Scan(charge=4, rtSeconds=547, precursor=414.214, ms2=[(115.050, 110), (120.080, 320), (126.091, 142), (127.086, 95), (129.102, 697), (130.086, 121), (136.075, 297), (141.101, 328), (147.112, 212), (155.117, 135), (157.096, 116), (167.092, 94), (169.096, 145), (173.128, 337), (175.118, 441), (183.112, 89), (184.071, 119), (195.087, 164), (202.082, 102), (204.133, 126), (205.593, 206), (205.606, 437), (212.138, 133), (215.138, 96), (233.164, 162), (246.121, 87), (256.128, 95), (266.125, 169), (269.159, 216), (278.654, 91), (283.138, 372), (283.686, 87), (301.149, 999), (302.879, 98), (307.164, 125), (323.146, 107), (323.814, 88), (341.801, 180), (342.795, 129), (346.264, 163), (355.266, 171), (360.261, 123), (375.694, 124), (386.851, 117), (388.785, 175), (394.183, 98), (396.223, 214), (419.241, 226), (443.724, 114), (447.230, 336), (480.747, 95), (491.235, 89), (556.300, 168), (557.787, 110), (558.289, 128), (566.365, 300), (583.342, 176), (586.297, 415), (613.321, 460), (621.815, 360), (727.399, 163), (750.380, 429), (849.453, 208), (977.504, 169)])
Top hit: GGSLPAGHQVHGHMLR (prob. 0.99)
Mods: none | Formula: C70H112N26O19S | Calculated mass: 1652.8318 Da | Matched intensity: 36% | Protein's organism: Mus musculus
Labelled peaks: 115.050: b2; 175.118: y1; 184.071: b3-H2O; 202.082: b3; 266.125: internal-AGH; 278.654: y4^2; 307.164: y5^2; 323.146: internal-GHQ; 375.694: y6^2; 394.183: internal-AGHQ; 419.241: y3; 443.724: b10-H2O^2; 447.230: y12^3; 480.747: y8-NH3^2; 491.235: internal-PAGHQ; 556.300: y4; 557.787: y9^2; 558.289: y9^2 13C; 586.297: y10^2; 613.321: y5; 621.815: y11^2; 750.380: y6; 849.453: y7; 977.504: y8

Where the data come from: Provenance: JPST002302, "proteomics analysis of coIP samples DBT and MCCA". In terms of species, the sample is from Mus musculus. Conditions of this sample: treatment: anti-DBT antibody pull-down. Enzymatic digestion was performed using trypsin. Instrument: Q Exactive; fragmentation: HCD.